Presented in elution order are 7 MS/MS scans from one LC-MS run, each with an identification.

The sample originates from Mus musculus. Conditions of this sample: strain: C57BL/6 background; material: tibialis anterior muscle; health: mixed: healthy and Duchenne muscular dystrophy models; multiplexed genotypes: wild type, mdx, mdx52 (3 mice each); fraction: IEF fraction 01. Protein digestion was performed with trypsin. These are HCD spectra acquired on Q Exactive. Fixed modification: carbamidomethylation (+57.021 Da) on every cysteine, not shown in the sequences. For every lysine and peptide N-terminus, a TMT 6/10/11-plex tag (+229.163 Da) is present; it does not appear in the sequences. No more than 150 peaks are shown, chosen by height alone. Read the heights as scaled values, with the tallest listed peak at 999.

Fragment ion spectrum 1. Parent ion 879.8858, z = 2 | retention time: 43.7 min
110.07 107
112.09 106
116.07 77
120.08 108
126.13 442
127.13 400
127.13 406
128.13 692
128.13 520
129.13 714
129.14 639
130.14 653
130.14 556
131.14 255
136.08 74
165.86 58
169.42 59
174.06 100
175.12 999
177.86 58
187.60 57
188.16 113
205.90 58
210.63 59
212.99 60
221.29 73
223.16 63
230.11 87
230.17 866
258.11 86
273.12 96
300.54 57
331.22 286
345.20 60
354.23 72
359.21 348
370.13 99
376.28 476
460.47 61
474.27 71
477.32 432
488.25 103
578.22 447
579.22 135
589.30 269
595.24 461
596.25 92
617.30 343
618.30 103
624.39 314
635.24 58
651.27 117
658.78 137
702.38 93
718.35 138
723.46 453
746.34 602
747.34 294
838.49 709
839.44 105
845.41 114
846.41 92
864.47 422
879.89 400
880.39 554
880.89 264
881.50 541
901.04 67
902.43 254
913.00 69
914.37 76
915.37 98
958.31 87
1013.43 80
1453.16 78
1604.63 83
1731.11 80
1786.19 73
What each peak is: 175.12: y_1 +R, 595.24: y_4 +W[Dioxidation]SD, 914.37: y_7 +GFD, 1013.43: y_8 +V, 359.21: b_1 +E, 488.25: b_2 +E, 617.30: b_3 +E, 746.34: b_4 +E, 845.41: b_5 +V, 902.43: b_6 +G, 273.12: y_2-17, 578.22: y_4-17, 331.22: a_1, 589.30: a_3, 718.35: a_4, 112.09: Imm-R-17, 120.08: Imm-F, 230.17: whole tag, 126.13: reporter, 127.13: reporter, 127.13: reporter, 128.13: reporter, 128.13: reporter, 129.13: reporter, 129.14: reporter, 130.14: reporter, 130.14: reporter, 131.14: reporter, 579.22: y_4-17 13C, 596.25: y_4 13C, 618.30: b_3 13C, 747.34: b_4 13C, 846.41: b_5 13C
Peptide matches: {"EEEEVGFDW[Dioxidation]SDR": "85%", "another sequence or form": "15%"}

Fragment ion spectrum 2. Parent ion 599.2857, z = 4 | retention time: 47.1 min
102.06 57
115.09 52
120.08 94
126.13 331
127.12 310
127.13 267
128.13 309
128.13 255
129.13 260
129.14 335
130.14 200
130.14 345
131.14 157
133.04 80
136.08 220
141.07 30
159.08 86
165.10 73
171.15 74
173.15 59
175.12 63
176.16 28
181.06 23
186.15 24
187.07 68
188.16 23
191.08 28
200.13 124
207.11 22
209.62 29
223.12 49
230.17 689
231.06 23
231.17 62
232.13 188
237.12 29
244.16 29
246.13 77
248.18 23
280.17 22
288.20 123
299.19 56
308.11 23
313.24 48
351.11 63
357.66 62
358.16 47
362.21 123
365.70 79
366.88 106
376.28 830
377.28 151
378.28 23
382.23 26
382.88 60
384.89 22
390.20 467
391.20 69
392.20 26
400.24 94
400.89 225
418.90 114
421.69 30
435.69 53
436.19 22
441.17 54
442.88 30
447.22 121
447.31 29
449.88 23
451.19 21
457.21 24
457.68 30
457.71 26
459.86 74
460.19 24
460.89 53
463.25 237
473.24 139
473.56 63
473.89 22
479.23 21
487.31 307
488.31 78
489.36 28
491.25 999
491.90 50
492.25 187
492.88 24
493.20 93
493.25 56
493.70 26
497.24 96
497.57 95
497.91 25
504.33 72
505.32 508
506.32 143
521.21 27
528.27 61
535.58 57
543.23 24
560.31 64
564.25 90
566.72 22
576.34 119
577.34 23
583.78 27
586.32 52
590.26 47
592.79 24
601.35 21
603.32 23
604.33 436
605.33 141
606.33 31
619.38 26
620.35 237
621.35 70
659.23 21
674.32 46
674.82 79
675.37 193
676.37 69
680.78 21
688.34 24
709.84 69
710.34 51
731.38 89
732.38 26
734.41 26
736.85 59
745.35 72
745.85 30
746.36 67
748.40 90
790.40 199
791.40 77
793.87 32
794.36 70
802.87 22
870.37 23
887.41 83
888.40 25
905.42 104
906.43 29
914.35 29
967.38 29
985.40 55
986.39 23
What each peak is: 376.28: y_1 +K, 505.32: y_2 +E, 620.35: y_3 +D, 748.40: y_4 +Q, 592.79: y_8^2, 674.32: y_9^2 +Y, 709.84: y_10^2 +A, 745.35: y_11^2 +A, 802.87: y_12^2 +D, 390.20: b_1 +C, 491.25: b_2 +T, 604.33: b_3 +L, 675.37: b_4 +A, 790.40: b_5 +D, 905.42: b_6 +D, 487.31: y_2-18, 244.16: y_2-18^2, 603.32: y_3-17, 731.38: y_4-17, 365.70: y_4-18^2, 583.78: y_8-18^2, 736.85: y_11-17^2, 793.87: y_12-18^2, 794.36: y_12-17^2, 473.24: b_2-18, 586.32: b_3-18, 887.41: b_6-18, 362.21: a_1, 463.25: a_2, 576.34: a_3, 159.08: int AD-28, 187.07: int AD, 231.06: int DD, 102.06: Imm-E, 133.04: Imm-C(cam), 136.08: Imm-Y, 230.17: whole tag, 126.13: reporter, 127.12: reporter, 127.13: reporter, 128.13: reporter, 128.13: reporter, 129.13: reporter, 129.14: reporter, 130.14: reporter, 130.14: reporter, 131.14: reporter, 231.17: whole tag 13C, 377.28: y_1 13C, 378.28: y_1 13C2, 391.20: b_1 13C, 488.31: y_2-18 13C, 492.25: b_2 13C, 506.32: y_2 13C, 577.34: a_3 13C, 605.33: b_3 13C, 606.33: b_3 13C2, 621.35: y_3 13C, 676.37: b_4 13C, 710.34: y_10^2 13C, 732.38: y_4-17 13C, 745.85: y_11^2 13C, 791.40: b_5 13C, 888.40: b_6-18 13C, 906.43: b_6 13C
Peptide matches: {"CTLADDAAYEVAVQDEK with a calcium ion in place of two protons (+37.947 Da) (unlocalised)": "90%"}

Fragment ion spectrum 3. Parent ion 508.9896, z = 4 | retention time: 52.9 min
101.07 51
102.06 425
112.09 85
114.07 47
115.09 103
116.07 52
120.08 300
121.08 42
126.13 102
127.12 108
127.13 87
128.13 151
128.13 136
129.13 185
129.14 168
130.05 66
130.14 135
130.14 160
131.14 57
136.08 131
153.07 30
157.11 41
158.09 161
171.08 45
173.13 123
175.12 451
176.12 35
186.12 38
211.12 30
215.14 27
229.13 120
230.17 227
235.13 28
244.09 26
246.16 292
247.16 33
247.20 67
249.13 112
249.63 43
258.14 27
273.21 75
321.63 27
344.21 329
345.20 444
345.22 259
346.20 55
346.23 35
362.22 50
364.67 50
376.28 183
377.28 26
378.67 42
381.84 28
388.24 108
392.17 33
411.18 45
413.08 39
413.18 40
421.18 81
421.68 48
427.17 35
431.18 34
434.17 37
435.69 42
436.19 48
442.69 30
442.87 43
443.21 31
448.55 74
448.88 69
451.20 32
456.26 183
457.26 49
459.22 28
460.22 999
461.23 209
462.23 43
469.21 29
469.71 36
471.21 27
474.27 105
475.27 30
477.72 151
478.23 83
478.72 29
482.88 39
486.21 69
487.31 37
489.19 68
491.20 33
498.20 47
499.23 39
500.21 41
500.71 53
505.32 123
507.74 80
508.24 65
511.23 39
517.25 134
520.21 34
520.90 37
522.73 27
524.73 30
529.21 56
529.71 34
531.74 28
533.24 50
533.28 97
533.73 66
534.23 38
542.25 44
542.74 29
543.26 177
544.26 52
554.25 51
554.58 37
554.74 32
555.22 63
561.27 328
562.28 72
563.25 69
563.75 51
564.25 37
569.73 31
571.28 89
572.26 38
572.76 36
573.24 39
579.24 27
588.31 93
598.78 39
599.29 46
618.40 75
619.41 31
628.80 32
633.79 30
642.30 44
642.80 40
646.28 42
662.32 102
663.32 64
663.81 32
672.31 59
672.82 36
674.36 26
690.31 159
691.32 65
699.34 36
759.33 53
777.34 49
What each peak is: 175.12: y_1 +R, 246.16: y_2 +A, 345.22: y_3 +V, 474.27: y_4 +E, 588.31: y_5 +N, 572.26: y_9^2, 628.80: y_10^2 +L, 672.31: y_11^2 +S, 345.20: b_1 +D, 460.22: b_2 +D, 561.27: b_3 +T, 690.31: b_4 +E, 777.34: b_5 +S, 157.11: y_1-18, 158.09: y_1-17, 229.13: y_2-17, 456.26: y_4-18, 571.28: y_5-17, 699.34: y_6-17, 563.25: y_9-18^2, 663.81: y_11-17^2, 543.26: b_3-18, 759.33: b_5-18, 533.28: a_3, 662.32: a_4, 244.09: int NE, 101.07: Imm-Q, 102.06: Imm-E, 112.09: Imm-R-17, 120.08: Imm-F, 230.17: whole tag, 126.13: reporter, 127.12: reporter, 127.13: reporter, 128.13: reporter, 128.13: reporter, 129.13: reporter, 129.14: reporter, 130.14: reporter, 130.14: reporter, 131.14: reporter, 121.08: Imm-F 13C, 176.12: y_1 13C, 247.16: y_2 13C, 346.20: b_1 13C, 346.23: y_3 13C, 457.26: y_4-18 13C, 461.23: b_2 13C, 462.23: b_2 13C2, 475.27: y_4 13C, 544.26: b_3-18 13C, 562.28: b_3 13C, 563.75: y_9-18^2 13C, 564.25: y_9-18^2 13C2, 572.76: y_9^2 13C, 663.32: a_4 13C, 672.82: y_11^2 13C, 691.32: b_4 13C
Peptide matches: {"DDTESLEIFQNEVAR with a calcium ion in place of two protons (+37.947 Da) (unlocalised)": "90%"}

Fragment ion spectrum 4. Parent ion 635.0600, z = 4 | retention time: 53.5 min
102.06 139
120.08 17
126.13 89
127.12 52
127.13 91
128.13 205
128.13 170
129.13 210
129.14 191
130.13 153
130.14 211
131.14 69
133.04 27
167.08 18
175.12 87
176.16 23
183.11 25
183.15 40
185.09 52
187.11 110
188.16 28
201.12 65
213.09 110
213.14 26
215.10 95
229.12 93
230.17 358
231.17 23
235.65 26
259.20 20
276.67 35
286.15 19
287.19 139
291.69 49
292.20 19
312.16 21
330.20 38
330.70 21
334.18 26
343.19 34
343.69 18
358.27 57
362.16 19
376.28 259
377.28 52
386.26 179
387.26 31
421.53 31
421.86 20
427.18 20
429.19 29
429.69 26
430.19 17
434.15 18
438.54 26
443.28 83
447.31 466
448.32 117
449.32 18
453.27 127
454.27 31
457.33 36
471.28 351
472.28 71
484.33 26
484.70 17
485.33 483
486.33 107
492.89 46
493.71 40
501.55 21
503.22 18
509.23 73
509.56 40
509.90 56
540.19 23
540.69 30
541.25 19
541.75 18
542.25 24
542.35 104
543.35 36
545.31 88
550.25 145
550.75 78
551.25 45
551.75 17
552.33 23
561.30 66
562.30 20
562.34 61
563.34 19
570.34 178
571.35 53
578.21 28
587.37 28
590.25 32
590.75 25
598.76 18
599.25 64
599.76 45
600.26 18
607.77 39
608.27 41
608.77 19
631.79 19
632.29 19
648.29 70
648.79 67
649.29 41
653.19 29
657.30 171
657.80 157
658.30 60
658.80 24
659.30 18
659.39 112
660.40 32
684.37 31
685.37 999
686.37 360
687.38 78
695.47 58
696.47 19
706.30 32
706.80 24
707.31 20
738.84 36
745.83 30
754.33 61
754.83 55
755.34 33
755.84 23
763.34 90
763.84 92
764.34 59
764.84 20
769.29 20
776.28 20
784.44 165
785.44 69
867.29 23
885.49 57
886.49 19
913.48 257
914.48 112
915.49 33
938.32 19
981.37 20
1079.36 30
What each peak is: 376.28: y_1 +K, 447.31: y_2 +A, 562.34: y_3 +D, 659.39: y_4 +P, 330.20: y_4^2, 493.71: y_6^2 +E[Cation:Ca]C, 550.25: y_7^2 +L, 607.77: y_8^2 +D, 657.30: y_9^2 +V, 763.34: y_11^2 +PD, 287.19: b_1 +G, 471.28: b_3 +PS, 570.34: b_4 +V, 685.37: b_5 +D, 784.44: b_6 +V, 913.48: b_7 +E, 358.27: y_1-18, 545.31: y_3-17, 484.70: y_6-18^2, 541.25: y_7-18^2, 598.76: y_8-18^2, 599.25: y_8-17^2, 648.29: y_9-18^2, 706.30: y_10-17^2, 754.33: y_11-18^2, 453.27: b_3-18, 552.33: b_4-18, 259.20: a_1, 443.28: a_3, 542.35: a_4, 885.49: a_7, 167.08: int PS-18, 185.09: int PS, 187.11: int SV, 201.12: int VE-28, 213.09: int PD, 215.10: int VD, 229.12: int VE, 312.16: int VPD, 427.18: int PDVD, 102.06: Imm-E, 133.04: Imm-C(cam), 230.17: whole tag, 126.13: reporter, 127.12: reporter, 127.13: reporter, 128.13: reporter, 128.13: reporter, 129.13: reporter, 129.14: reporter, 130.13: reporter, 130.14: reporter, 131.14: reporter, 231.17: whole tag 13C, 330.70: y_4^2 13C, 377.28: y_1 13C, 448.32: y_2 13C, 449.32: y_2 13C2, 454.27: b_3-18 13C, 472.28: b_3 13C, 541.75: y_7-18^2 13C, 542.25: y_7-18^2 13C2, 543.35: a_4 13C, 550.75: y_7^2 13C, 551.25: y_7^2 13C2, 551.75: y_7^2 13C3, 563.34: y_3 13C, 571.35: b_4 13C, 599.76: y_8-17^2 13C, 600.26: y_8-17^2 13C2, 608.27: y_8^2 13C, 608.77: y_8^2 13C2, 648.79: y_9-18^2 13C, 649.29: y_9-18^2 13C2, 657.80: y_9^2 13C, 658.30: y_9^2 13C2, 658.80: y_9^2 13C3, 660.40: y_4 13C, 686.37: b_5 13C, 687.38: b_5 13C2, 706.80: y_10-17^2 13C, 707.31: y_10-17^2 13C2, 754.83: y_11-18^2 13C, 755.34: y_11-18^2 13C2, 755.84: y_11-18^2 13C3, 763.84: y_11^2 13C, 764.34: y_11^2 13C2, 764.84: y_11^2 13C3, 785.44: b_6 13C, 886.49: a_7 13C, 914.48: b_7 13C, 915.49: b_7 13C2
Peptide matches: {"GPSVDVEVPDVDLECPDAK plus a calcium ion in place of two protons (+37.947 Da), site not determined": "90%"}

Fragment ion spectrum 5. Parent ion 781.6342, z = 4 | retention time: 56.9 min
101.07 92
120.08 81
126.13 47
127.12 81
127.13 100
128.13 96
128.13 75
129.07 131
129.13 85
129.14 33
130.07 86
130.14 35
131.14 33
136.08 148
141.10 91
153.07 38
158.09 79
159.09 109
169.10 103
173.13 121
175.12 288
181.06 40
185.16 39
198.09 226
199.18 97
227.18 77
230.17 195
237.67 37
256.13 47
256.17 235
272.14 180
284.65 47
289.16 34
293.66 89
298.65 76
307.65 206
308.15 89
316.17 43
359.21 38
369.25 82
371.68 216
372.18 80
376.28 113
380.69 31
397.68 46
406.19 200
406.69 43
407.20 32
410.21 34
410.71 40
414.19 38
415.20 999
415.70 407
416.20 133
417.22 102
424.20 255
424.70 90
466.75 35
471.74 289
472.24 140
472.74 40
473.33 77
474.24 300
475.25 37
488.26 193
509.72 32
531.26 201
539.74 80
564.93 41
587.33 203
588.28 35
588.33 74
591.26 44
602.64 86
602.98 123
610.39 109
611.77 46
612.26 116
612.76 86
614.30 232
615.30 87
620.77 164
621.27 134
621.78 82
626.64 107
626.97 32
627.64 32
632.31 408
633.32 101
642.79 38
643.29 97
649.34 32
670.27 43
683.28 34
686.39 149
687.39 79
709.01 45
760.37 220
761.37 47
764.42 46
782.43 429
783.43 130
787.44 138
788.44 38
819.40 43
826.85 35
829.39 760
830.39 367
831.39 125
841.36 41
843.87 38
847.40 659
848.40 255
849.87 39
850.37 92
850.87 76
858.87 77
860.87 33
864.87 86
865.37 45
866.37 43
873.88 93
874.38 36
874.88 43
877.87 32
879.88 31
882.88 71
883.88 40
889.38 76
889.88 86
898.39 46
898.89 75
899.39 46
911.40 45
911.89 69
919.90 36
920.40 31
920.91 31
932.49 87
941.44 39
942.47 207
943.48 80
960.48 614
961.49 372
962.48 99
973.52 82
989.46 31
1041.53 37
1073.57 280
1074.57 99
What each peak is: 175.12: y_1 +R, 289.16: y_2 +N, 417.22: y_3 +Q, 488.26: y_4 +A, 587.33: y_5 +V, 686.39: y_6 +V, 787.44: y_7 +T, 973.52: y_8 +W, 642.79: y_11^2 +SGE[Cation:Ca], 919.90: y_17^2, 359.21: b_1 +E, 474.24: b_2 +D, 531.26: b_3 +G, 632.31: b_4 +T, 760.37: b_5 +Q, 847.40: b_6 +S, 960.48: b_7 +L, 1073.57: b_8 +I, 158.09: y_1-17, 272.14: y_2-17, 826.85: y_15-18^2, 911.40: y_17-17^2, 614.30: b_4-18, 829.39: b_6-18, 942.47: b_7-18, 819.40: a_6, 932.49: a_7, 141.10: int PA-28, 169.10: int PA, 199.18: int LI-28, 227.18: int LI, 256.13: int PAS, 101.07: Imm-Q, 159.09: Imm-W, 230.17: whole tag, 126.13: reporter, 127.12: reporter, 127.13: reporter, 128.13: reporter, 128.13: reporter, 129.13: reporter, 129.14: reporter, 130.14: reporter, 131.14: reporter, 475.25: b_2 13C, 588.33: y_5 13C, 615.30: b_4-18 13C, 633.32: b_4 13C, 687.39: y_6 13C, 761.37: b_5 13C, 788.44: y_7 13C, 830.39: b_6-18 13C, 831.39: b_6-18 13C2, 848.40: b_6 13C, 911.89: y_17-17^2 13C, 920.40: y_17^2 13C, 920.91: y_17^2 13C2, 943.48: b_7-18 13C, 961.49: b_7 13C, 962.48: b_7 13C2, 1074.57: b_8 13C
Peptide matches: {"EDGTQSLIIVPASPSDSGEWTVVAQNR plus a calcium ion in place of two protons (+37.947 Da), site not determined": "90%"}

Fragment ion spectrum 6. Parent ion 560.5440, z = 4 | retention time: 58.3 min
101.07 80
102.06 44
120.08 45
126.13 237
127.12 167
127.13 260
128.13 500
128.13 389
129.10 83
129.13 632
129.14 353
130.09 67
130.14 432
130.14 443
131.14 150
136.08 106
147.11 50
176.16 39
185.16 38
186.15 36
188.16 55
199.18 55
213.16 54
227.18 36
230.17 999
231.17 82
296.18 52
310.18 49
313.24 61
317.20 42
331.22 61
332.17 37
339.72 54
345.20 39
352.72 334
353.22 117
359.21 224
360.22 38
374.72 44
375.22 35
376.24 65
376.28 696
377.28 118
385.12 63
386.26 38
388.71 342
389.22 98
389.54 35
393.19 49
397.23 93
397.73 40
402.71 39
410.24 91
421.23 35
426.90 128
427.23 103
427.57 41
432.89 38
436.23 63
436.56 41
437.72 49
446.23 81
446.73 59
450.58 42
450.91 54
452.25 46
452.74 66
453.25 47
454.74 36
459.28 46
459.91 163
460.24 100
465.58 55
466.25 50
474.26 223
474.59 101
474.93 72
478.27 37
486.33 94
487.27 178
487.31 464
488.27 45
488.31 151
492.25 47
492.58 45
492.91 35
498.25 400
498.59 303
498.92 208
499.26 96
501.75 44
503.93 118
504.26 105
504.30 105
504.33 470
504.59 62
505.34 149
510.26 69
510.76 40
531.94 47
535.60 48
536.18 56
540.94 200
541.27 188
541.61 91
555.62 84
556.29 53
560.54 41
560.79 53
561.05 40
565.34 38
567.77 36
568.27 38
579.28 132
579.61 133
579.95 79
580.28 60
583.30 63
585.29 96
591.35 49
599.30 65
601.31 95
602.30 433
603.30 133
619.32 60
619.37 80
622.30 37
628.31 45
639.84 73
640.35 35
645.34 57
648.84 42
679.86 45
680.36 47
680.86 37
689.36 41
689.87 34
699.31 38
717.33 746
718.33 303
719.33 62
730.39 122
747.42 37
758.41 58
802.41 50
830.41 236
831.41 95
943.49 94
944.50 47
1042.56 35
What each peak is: 376.28: y_1 +K, 504.33: y_2 +Q, 619.37: y_3 +D, 747.42: y_4 +Q, 599.30: y_8^2, 648.84: y_9^2 +V, 359.21: b_1 +E, 487.27: b_2 +Q, 602.30: b_3 +D, 717.33: b_4 +D, 830.41: b_5 +L, 943.49: b_6 +L, 1042.56: b_7 +V, 486.33: y_2-18, 487.31: y_2-17, 730.39: y_4-17, 699.31: b_4-18, 331.22: a_1, 459.28: a_2, 802.41: a_5, 556.29: parent-17^4, 560.54: parent^4, 101.07: Imm-Q, 102.06: Imm-E, 230.17: whole tag, 126.13: reporter, 127.12: reporter, 127.13: reporter, 128.13: reporter, 128.13: reporter, 129.13: reporter, 129.14: reporter, 130.14: reporter, 130.14: reporter, 131.14: reporter, 231.17: whole tag 13C, 360.22: b_1 13C, 377.28: y_1 13C, 488.27: b_2 13C, 488.31: y_2-17 13C, 505.34: y_2 13C, 560.79: parent^4 13C, 561.05: parent^4 13C2, 603.30: b_3 13C, 718.33: b_4 13C, 719.33: b_4 13C2, 831.41: b_5 13C, 944.50: b_6 13C
Peptide matches: {"EQDDLLVLLADQDQK with a calcium ion in place of two protons (+37.947 Da); the site is not settled": "90%"}

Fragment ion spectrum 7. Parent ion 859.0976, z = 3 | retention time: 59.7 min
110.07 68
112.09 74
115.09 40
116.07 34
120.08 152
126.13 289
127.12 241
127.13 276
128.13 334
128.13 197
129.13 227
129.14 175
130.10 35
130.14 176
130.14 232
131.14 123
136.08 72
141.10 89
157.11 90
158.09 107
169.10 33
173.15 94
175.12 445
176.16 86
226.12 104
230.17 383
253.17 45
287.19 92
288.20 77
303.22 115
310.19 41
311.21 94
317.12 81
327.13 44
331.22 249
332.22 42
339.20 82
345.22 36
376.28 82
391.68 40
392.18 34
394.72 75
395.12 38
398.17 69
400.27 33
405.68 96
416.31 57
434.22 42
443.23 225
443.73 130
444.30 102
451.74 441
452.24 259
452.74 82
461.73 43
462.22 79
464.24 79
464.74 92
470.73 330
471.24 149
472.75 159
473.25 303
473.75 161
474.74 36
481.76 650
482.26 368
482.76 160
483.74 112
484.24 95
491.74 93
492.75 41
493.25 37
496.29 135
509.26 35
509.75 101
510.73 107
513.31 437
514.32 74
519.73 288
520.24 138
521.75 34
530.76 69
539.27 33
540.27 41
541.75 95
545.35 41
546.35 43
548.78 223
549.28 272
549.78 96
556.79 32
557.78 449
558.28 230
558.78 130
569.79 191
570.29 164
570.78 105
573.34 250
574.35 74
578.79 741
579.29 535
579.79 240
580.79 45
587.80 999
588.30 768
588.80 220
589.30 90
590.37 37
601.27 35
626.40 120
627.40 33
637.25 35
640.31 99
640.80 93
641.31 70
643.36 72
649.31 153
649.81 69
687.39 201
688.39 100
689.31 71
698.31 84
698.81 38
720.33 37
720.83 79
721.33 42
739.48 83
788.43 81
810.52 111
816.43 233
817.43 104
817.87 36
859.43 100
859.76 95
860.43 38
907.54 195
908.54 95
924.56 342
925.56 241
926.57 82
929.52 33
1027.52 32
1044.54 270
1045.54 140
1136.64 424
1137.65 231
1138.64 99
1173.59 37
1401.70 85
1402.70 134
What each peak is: 175.12: y_1 +R, 288.20: y_2 +L, 345.22: y_3 +G, 513.31: y_5 +PA, 626.40: y_6 +L, 739.48: y_7 +L, 810.52: y_8 +A, 924.56: y_9 +N, 539.27: y_10^2 +D[Cation:Ca], 587.80: y_11^2 +P, 1402.70: y_13 +LD, 331.22: b_1 +T, 444.30: b_2 +L, 573.34: b_3 +E, 687.39: b_4 +N, 816.43: b_5 +E, 929.52: b_6 +L, 1044.54: b_7 +D, 1173.59: b_8 +E, 1401.70: b_10 +LD, 157.11: y_1-18, 158.09: y_1-17, 496.29: y_5-17, 907.54: y_9-17, 530.76: y_10-17^2, 578.79: y_11-18^2, 1027.52: b_7-17, 303.22: a_1, 416.31: a_2, 545.35: a_3, 788.43: a_5, 141.10: int PA-28, 169.10: int PA, 226.12: int PAG, 339.20: int LPAG, 112.09: Imm-R-17, 230.17: whole tag, 126.13: reporter, 127.12: reporter, 127.13: reporter, 128.13: reporter, 128.13: reporter, 129.13: reporter, 129.14: reporter, 130.14: reporter, 130.14: reporter, 131.14: reporter, 332.22: b_1 13C, 514.32: y_5 13C, 574.35: b_3 13C, 579.29: y_11-18^2 13C, 579.79: y_11-18^2 13C2, 588.30: y_11^2 13C, 588.80: y_11^2 13C2, 589.30: y_11^2 13C3, 627.40: y_6 13C, 817.43: b_5 13C, 908.54: y_9-17 13C, 925.56: y_9 13C, 926.57: y_9 13C2, 1045.54: b_7 13C
Peptide matches: {"TLENELDELDPDNALLPAGLR with a calcium ion in place of two protons (+37.947 Da); the site is not settled": "90%"}